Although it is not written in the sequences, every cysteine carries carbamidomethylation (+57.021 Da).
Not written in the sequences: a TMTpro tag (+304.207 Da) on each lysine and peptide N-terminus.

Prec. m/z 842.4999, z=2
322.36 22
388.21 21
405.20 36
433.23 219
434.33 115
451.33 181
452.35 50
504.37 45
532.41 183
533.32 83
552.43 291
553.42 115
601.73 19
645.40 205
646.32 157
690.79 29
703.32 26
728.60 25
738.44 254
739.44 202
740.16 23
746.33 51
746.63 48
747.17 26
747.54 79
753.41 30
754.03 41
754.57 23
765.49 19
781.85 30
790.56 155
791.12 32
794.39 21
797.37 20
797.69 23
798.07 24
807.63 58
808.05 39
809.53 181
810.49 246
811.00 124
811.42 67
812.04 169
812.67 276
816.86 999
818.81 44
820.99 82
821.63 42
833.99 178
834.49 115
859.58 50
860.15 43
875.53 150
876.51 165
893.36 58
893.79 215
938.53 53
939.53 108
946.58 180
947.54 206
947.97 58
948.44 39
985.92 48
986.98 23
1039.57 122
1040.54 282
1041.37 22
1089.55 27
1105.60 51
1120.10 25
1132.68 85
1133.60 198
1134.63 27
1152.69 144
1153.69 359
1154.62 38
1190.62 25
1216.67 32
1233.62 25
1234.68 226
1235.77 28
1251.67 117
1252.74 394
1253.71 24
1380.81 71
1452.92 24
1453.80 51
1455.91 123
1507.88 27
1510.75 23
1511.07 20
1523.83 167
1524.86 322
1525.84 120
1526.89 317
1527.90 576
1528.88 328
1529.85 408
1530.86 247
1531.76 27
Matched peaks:
m/z 451.33: y1
m/z 552.43: y2
m/z 738.44: y3
m/z 809.53: y4
m/z 938.53: y5
m/z 1039.57: y6
m/z 1152.69: y7
m/z 1251.67: y8
m/z 433.23: b1
m/z 532.41: b2
m/z 645.40: b3
m/z 746.63: b4
m/z 875.53: b5
m/z 946.58: b6
m/z 1132.68: b7
m/z 1233.62: b8
m/z 1234.68: y8-NH3
m/z 728.60: b4-H2O
m/z 1216.67: b8-NH3
m/z 504.37: a2
m/z 452.35: y1 13C
m/z 533.32: b2 13C
m/z 553.42: y2 13C
m/z 1235.77: y8-NH3 13C
Plausible peptides:
1) QVLTEAWTK (0.99)
Modified residues: only the fixed ones | Formula: C65[13C]14H128N14[15N]4O21 | From protein: Omega-amino acid--pyruvate aminotransferase (KY5_5809c, A0A291QH32) | Protein positions: 450-458 | Species: Streptomyces formicae

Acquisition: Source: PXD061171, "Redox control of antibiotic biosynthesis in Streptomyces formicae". The sample was sourced from Streptomyces formicae. The proteins had been digested by trypsin. These are CID spectra acquired on Orbitrap Eclipse. Fragment masses are of low resolution, good to about 0.5 m/z.